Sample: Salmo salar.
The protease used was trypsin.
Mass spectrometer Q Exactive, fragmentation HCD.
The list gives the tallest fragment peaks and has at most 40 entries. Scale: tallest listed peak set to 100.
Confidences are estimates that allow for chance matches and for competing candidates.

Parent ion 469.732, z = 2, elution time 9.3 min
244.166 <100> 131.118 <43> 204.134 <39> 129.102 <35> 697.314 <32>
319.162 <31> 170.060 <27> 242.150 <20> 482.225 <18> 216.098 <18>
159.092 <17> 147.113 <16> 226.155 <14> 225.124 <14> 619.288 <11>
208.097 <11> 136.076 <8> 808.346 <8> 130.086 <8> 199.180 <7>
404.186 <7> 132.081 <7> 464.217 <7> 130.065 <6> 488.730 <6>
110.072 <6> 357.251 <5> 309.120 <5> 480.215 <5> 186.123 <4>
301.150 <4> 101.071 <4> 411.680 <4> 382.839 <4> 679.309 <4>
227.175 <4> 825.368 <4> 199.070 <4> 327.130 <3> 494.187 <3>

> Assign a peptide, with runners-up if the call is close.
- LQSQYN(deam)GK (confidence 99%)

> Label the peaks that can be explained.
{"101.071": "Imm-Q", "129.102": "y1-H2O", "130.086": "y1-NH3", "136.076": "Imm-Y", "147.113": "y1", "186.123": "y2-H2O", "204.134": "y2", "225.124": "b2-NH3", "242.150": "b2", "301.150": "y3-H2O", "319.162": "y3", "404.186": "y7-H2O++", "464.217": "y4-H2O", "482.225": "y4", "494.187": "int SQYN(deam)", "679.309": "y6-H2O", "697.314": "y6", "808.346": "y7-NH3", "825.368": "y7"}